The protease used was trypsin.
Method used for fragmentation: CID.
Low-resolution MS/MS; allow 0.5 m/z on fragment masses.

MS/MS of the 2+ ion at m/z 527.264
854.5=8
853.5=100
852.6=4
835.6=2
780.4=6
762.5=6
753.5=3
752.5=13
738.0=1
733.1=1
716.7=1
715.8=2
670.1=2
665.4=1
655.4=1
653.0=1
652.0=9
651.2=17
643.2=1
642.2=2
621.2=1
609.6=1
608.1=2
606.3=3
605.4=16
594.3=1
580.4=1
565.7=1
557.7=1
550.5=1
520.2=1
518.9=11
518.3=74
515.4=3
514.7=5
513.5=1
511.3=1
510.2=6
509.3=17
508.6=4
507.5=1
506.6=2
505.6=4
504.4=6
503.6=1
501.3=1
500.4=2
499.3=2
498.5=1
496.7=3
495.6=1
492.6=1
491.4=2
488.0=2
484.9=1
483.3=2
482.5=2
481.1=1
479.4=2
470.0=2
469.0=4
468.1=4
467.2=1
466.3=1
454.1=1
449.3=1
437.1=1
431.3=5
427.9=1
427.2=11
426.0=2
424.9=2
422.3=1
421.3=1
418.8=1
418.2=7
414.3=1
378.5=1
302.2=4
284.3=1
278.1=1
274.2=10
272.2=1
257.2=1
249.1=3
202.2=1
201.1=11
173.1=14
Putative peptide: TVTFTDDVR 99%
PTMs: none; Matched intensity: 62%; Protein: Isoleucine--tRNA ligase (ileS, A0A1M6B3W7); Location: 888-896; Precursor neutral mass: 1052.513 Da; Residues whose order the peaks leave open: T1-V2, V8-R9
Explained peaks:
| m/z | ion |
|---|---|
| 504.4 | y4 |
| 605.4 | y5 |
| 752.5 | y6 |
| 853.5 | y7 |
| 427.2 | y7++ |
| 201.1 | b2 |
| 302.2 | b3 |
| 780.4 | b7 |
| 431.3 | b4-H2O |
| 762.5 | b7-H2O |
| 173.1 | a2 |
| 274.2 | y2 or a3 |
| 518.3 | parent-H2O++ |
| 606.3 | y5 13C |
| 753.5 | y6 13C |
| 854.5 | y7 13C |